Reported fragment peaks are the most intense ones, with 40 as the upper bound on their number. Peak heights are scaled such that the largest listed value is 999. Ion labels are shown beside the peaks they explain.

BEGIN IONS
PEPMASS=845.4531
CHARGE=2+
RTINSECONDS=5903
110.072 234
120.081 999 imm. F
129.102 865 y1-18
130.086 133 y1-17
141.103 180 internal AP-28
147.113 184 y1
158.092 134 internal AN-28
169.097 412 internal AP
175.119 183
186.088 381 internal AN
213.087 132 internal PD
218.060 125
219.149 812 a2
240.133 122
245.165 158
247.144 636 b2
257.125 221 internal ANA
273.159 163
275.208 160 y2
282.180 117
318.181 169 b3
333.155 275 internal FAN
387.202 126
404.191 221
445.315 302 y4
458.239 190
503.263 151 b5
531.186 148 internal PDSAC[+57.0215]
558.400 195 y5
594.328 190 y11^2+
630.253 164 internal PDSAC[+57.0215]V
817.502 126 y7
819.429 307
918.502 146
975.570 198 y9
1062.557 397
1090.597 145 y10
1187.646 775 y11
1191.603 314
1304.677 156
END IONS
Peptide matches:
- VFANAPDSAC[+57.0215]VIGLKK (prob. 99%)
Bonds covered: 10 of 15
From protein: ATP-dependent 6-phosphofructokinase, liver type (PFKL, P17858)
Residues: 699-714
Taxon: Homo sapiens
Order not shown by the fragments: V1-F2, N4-A5, S8-A9, C10-V11, G13-L14

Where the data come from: The sample comes from Homo sapiens. Experimental condition: material: peripheral blood mononuclear cells; treatment: untreated control; extract: cytoplasmic proteins; method: LC-MS/MS, Q Exactive. Proteolytic enzyme: trypsin. The data were collected using HCD fragmentation.